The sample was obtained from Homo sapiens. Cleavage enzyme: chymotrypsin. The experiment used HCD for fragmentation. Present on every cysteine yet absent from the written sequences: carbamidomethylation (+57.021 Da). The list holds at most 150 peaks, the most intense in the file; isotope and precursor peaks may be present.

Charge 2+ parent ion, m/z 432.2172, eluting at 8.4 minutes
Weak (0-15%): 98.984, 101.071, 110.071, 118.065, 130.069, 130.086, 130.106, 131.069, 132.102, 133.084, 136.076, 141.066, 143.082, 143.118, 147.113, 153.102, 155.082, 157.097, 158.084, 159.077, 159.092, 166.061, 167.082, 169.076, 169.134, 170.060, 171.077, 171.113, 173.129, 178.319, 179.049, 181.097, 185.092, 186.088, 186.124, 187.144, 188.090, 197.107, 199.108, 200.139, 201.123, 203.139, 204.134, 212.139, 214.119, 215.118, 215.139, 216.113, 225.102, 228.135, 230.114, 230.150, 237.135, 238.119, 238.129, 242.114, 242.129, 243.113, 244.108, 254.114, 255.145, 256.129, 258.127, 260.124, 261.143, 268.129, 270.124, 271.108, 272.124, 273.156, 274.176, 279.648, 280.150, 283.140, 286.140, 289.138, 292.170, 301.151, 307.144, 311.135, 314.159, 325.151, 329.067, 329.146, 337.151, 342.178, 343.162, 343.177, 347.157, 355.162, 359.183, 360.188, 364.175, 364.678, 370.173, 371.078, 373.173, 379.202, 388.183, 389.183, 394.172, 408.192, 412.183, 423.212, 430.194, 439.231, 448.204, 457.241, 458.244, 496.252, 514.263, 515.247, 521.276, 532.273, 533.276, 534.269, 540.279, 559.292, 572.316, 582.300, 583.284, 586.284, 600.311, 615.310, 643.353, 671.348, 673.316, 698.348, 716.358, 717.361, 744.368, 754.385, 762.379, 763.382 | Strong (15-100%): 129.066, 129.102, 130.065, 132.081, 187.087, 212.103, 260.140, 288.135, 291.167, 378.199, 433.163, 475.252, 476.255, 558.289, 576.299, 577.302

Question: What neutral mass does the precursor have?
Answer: The expression (m/z − 1.00728) × 2 evaluates to 862.420 Da.

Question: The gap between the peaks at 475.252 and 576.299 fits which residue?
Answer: Taking the difference yields 101.047, in agreement with threonine (T), residue mass 101.048.

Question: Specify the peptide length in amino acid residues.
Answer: The peptide is 8 residues long.

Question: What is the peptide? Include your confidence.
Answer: TWTPSSGK (99%)

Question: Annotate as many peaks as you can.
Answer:
- y1, 147.11
- y2, 204.13
- y3, 291.17
- y4, 378.20
- y5, 475.25
- y5^2, 238.13
- y6, 576.30
- y7, 762.38
- b2, 288.14
- b3, 389.18
- y1-H2O, 129.10
- y1-NH3, 130.09
- y2-H2O, 186.12
- y3-H2O, 273.16
- y4-H2O, 360.19
- y5-H2O, 457.24
- y6-H2O, 558.29
- y6-H2O^2, 279.65
- y7-H2O, 744.37
- b2-H2O, 270.12
- a2, 260.14
- parent-H2O^2, 423.21
- internal PS-CO, 157.10
- internal PS-H2O, 167.08
- internal TP-CO, 171.11
- internal TP-H2O, 181.10
- internal PS, 185.09
- internal TP, 199.11
- internal PSS-H2O, 254.11
- internal TPS-H2O, 268.13
- internal PSS, 272.12
- internal TPS, 286.14
- internal PSSG, 329.15
- internal TPSS, 373.17
- Imm-W, 159.09
- a2 13C, 261.14
- y6-H2O^2 13C, 280.15
- b2 13C, 289.14
- y3 13C, 292.17
- y4 13C, 379.20
- y5-H2O 13C, 458.24
- y5 13C, 476.26
- y6-H2O 13C, 559.29
- y6 13C, 577.30
- y7 13C, 763.38

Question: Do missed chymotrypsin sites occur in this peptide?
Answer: Yes, 1: after W2.

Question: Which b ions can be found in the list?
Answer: b2 and b3.